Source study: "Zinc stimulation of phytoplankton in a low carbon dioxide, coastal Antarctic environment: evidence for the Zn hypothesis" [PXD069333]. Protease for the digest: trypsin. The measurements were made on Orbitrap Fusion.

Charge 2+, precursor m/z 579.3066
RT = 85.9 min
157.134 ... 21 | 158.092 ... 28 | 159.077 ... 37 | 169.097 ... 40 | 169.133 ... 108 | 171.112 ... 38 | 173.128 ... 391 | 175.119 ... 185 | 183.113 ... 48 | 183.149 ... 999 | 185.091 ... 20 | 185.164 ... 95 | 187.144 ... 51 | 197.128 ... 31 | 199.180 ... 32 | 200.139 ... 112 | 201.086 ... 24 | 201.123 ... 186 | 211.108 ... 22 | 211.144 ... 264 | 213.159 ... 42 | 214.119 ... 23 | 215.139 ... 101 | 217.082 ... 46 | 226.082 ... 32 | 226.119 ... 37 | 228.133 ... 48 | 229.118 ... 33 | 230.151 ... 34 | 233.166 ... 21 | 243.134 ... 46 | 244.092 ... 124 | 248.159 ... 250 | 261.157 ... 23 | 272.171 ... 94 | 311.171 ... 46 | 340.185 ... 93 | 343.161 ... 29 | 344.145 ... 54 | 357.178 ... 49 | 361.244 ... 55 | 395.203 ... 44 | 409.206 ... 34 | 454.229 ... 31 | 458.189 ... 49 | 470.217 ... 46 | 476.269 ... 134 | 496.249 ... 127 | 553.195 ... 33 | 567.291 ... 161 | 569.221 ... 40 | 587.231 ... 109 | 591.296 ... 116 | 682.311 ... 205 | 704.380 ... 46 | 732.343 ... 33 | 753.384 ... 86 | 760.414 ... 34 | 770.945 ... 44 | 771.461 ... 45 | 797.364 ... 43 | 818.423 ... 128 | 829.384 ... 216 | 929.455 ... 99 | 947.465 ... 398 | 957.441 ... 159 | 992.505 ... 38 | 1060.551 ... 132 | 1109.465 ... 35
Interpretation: PIENIDDITK
P(correct): 0.99
Other possibilities: none in contention
Modifications: none
Chemical formula: C50H84N12O19
Mass error: +0.9 ppm
Cleavages seen: 8 of 9
Labelled peaks:
248.159	y2
361.244	y3
476.269	y4
591.296	y5
704.380	y6
818.423	y7
947.465	y8
1060.551	y9
211.144	b2
340.185	b3
454.229	b4
797.364	b7
230.151	y2-18
929.455	y8-18
183.149	a2
187.144	internal-IT-28
197.128	internal-IT-18
200.139	internal-NI-28
201.123	internal-ID-28
215.139	internal-IT
226.082	internal-EN-18
228.133	internal-NI
229.118	internal-ID
243.134	internal-IE
244.092	internal-EN
343.161	internal-NID
344.145	internal-IDD
357.178	internal-IEN
458.189	internal-NIDD